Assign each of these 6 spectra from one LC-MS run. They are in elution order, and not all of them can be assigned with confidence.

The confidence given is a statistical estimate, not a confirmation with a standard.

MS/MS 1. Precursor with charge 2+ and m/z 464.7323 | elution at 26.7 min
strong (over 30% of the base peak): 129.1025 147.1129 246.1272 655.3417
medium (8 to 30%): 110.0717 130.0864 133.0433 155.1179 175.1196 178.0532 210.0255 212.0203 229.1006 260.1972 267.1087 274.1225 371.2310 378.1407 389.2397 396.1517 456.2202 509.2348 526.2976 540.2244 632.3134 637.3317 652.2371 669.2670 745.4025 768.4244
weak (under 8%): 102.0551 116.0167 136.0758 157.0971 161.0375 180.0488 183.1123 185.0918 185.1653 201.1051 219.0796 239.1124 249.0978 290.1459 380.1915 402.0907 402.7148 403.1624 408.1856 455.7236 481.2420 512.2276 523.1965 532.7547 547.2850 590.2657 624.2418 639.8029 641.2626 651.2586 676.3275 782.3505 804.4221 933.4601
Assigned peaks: 246.1272 -> a2+, 655.3417 -> y5+, 129.1025 -> y1-H2O+, 147.1129 -> y1+, 396.1517 -> int(EHE), 669.2670 -> b5+, 130.0864 -> y1-NH3+, 133.0433 -> a1+, 267.1087 -> int(EH), 260.1972 -> y2+, 526.2976 -> y4+, 456.2202 -> parent-NH3++, 509.2348 -> int(IEHE), 637.3317 -> y5-H2O+, 378.1407 -> int(EHE-H2O), 110.0717 -> immonium H, 768.4244 -> y6+, 540.2244 -> b4+, 371.2310 -> y3-H2O+, 389.2397 -> y3+, 274.1225 -> b2+, 249.0978 -> int(EH-H2O), 380.1915 -> int(IEH), 102.0551 -> immonium E, 782.3505 -> b6+, 403.1624 -> b3+, 512.2276 -> a4+, 455.7236 -> parent-H2O++, 239.1124 -> int(EH-CO), 651.2586 -> b5-H2O+
Putative peptide: C(cam)IEHEIK - secure
Protein: Signal transducer and activator of transcription 1-alpha/beta (STAT1, P42224)

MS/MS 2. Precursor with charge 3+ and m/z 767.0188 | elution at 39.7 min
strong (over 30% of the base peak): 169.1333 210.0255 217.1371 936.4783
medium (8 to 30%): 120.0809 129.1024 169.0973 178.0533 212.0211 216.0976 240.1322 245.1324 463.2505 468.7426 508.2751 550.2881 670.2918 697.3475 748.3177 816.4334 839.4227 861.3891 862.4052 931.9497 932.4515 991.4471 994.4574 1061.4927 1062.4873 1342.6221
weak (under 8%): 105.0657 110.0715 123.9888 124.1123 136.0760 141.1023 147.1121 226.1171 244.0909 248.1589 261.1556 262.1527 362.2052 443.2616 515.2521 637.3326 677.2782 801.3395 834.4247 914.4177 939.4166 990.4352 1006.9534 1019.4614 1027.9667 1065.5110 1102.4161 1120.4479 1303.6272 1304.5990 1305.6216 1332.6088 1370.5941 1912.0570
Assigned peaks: 217.1371 -> a2+, 936.4783 -> y9+, 245.1324 -> b2+, 550.2881 -> y5+, 697.3475 -> y6+, 839.4227 -> y8+, 129.1024 -> y1-H2O+, 468.7426 -> y9++, 463.2505 -> y4+, 120.0809 -> immonium F, 240.1322 -> int(PAA), 1065.5110 -> y10+, 939.4166 -> b8-NH3+, 362.2052 -> y3+, 261.1556 -> y2+, 110.0715 -> immonium H, 1019.4614 -> y18-NH3++, 147.1121 -> y1+, 1027.9667 -> y18++, 136.0760 -> immonium Y
Putative peptide: IMMETGHRYN(deam)EPAAFSTTNK - probable

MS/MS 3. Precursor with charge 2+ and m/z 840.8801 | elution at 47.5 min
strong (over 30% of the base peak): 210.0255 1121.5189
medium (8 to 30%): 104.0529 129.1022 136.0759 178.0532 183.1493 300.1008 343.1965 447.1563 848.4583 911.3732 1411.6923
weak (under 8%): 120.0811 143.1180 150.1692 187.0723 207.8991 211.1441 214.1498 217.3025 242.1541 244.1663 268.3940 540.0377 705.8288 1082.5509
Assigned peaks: 1121.5189 -> y9+, 136.0759 -> immonium Y, 104.0529 -> immonium M, 183.1493 -> int(LP-CO), 300.1008 -> b3-H2O+, 911.3732 -> y7+, 447.1563 -> b4+, 187.0723 -> b2+, 211.1441 -> int(LP)
Putative peptide: EGMELPISENNYER - probable

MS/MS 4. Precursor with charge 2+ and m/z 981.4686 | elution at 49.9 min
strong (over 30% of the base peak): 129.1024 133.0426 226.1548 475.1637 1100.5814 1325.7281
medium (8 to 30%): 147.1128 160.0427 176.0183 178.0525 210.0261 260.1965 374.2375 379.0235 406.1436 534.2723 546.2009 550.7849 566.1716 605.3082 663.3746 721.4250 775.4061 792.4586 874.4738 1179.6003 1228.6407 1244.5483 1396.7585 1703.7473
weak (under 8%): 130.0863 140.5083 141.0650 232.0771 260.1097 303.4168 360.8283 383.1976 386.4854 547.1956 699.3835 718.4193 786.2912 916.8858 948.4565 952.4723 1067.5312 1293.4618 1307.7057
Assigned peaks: 1100.5814 -> y10+, 226.1548 -> int(PK), 1325.7281 -> y12+, 133.0426 -> immonium C(cam), 129.1024 -> y1-H2O+, 406.1436 -> b3+, 775.4061 -> y7+, 566.1716 -> b4+, 534.2723 -> y4+, 147.1128 -> y1+, 605.3082 -> y5+, 874.4738 -> y8+, 260.1965 -> y2+, 1244.5483 -> b11+, 550.7849 -> y10++, 1396.7585 -> y13+, 374.2375 -> y3+, 663.3746 -> y12++, 130.0863 -> y1-NH3+, 232.0771 -> int(C(cam)A), 1307.7057 -> y12-H2O+
Putative peptide: C(pyrocam)YVC(cam)APKPEVGLAC(cam)NLK - favoured

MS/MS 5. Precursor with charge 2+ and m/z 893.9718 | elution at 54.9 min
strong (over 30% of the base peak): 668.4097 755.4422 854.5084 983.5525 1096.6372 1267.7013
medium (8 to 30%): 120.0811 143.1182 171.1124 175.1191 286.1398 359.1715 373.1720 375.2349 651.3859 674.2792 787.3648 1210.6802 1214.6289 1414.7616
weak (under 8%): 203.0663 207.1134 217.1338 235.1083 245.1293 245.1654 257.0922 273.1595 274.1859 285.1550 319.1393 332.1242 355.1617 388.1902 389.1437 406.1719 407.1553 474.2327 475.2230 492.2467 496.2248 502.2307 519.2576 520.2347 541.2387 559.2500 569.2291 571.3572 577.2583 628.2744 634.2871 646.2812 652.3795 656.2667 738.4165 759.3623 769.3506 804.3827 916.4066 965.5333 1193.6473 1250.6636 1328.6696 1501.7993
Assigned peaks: 755.4422 -> y7+, 668.4097 -> y6+, 983.5525 -> y9+, 854.5084 -> y8+, 1267.7013 -> y12+, 1096.6372 -> y10+, 1210.6802 -> y11+, 674.2792 -> b7-NH3+, 175.1191 -> y1+, 171.1124 -> b2+, 375.2349 -> y3+, 787.3648 -> b8-NH3+, 143.1182 -> a2+, 651.3859 -> y6-NH3+, 1414.7616 -> y13+, 373.1720 -> b4+, 286.1398 -> b3+, 120.0811 -> immonium F, 571.3572 -> y5+, 502.2307 -> b5-H2O+, 965.5333 -> y9-H2O+, 355.1617 -> b4-H2O+, 804.3827 -> b8+, 203.0663 -> int(DS), 207.1134 -> int(SF-CO), 492.2467 -> a5+, 1250.6636 -> y12-NH3+, 916.4066 -> b9-NH3+, 407.1553 -> int(DSFG), 274.1859 -> y2+, 319.1393 -> int(FGN), 235.1083 -> int(SF), 559.2500 -> b6-H2O+, 285.1550 -> int(GNL), 738.4165 -> y7-NH3+, 577.2583 -> b6+, 1501.7993 -> y14+, 406.1719 -> int(SFGN), 1193.6473 -> y11-NH3+, 520.2347 -> b5+
Putative peptide: GLDSFGNLEVSPPVTVR - secure
Protein: Protein-arginine deiminase type-4 (PADI4, Q9UM07)

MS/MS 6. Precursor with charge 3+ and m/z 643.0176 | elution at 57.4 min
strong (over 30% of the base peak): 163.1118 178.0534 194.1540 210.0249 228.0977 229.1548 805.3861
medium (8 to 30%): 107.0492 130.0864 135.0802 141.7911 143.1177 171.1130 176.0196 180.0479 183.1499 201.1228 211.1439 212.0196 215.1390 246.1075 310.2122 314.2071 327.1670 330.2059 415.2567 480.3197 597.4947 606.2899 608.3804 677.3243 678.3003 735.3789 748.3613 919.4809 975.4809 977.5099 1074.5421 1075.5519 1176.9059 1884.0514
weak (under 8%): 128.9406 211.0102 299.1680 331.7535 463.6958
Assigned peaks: 805.3861 -> y8+, 228.0977 -> b3-H2O+, 246.1075 -> b3+, 975.4809 -> y10+, 327.1670 -> b4-H2O+, 677.3243 -> y6+, 201.1228 -> y2-NH3+, 310.2122 -> int(PLV), 314.2071 -> y3-NH3+, 748.3613 -> y7+, 1075.5519 -> y11+ isotope, 606.2899 -> y5+, 1074.5421 -> y11+, 130.0864 -> y1-NH3+, 299.1680 -> int(GLGA)
Putative peptide: SGTVPTPLVVGLGAAC(cam)DIAK with an M+1 precursor - probable

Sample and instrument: Enzyme used for proteolysis: trypsin. The spectra come from Q Exactive, and fragmentation was by HCD.